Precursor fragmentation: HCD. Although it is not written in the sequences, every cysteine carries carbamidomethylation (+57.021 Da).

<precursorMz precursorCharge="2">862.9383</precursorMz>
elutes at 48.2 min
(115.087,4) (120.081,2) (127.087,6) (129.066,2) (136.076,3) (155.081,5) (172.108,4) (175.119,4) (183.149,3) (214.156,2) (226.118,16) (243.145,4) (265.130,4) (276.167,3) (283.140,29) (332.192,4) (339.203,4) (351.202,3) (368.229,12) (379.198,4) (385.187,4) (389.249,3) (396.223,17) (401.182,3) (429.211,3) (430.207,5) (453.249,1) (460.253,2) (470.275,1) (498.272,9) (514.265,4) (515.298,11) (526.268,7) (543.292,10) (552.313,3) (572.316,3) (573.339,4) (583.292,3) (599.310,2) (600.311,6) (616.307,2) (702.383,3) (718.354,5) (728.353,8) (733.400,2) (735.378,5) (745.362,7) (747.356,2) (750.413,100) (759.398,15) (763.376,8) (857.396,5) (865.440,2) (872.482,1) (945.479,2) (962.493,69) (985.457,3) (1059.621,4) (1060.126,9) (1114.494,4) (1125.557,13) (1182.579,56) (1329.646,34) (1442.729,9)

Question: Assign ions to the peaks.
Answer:
- y1, 175.119
- y2, 276.167
- y3, 389.249
- y4, 552.313
- y6, 750.413
- y7, 865.440
- y8, 962.493
- y9, 1125.557
- y10, 1182.579
- y11, 1329.646
- y12, 1442.729
- b2, 155.081
- b3, 283.140
- b4, 396.223
- b5, 543.292
- b6, 600.311
- b7, 763.376
- b3-H2O, 265.130
- b4-NH3, 379.198
- b5-NH3, 526.268
- b6-NH3, 583.292
- b7-H2O, 745.362
- a2, 127.087
- a4, 368.229
- a5, 515.298
- a6, 572.316
- a7, 735.378
- internal-PQ, 226.118
- internal-PQL, 339.203
- Imm-F, 120.081
- Imm-Y, 136.076

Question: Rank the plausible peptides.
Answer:
1. GPQLFGYPDPTYLTR | very high

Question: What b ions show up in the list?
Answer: b2, b3, b4, b5, b6 and b7.

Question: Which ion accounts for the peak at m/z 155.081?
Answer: Peak m/z 155.081 -> b2: the first 2 residues (GP), charge 1+.

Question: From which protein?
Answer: Probable E3 ubiquitin-protein ligase DTX3 (DTX3, Q8N9I9), residues 320 to 334.

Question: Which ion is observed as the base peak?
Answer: It is y6 at m/z 750.413: the last 6 residues (PTYLTR), charge 1+.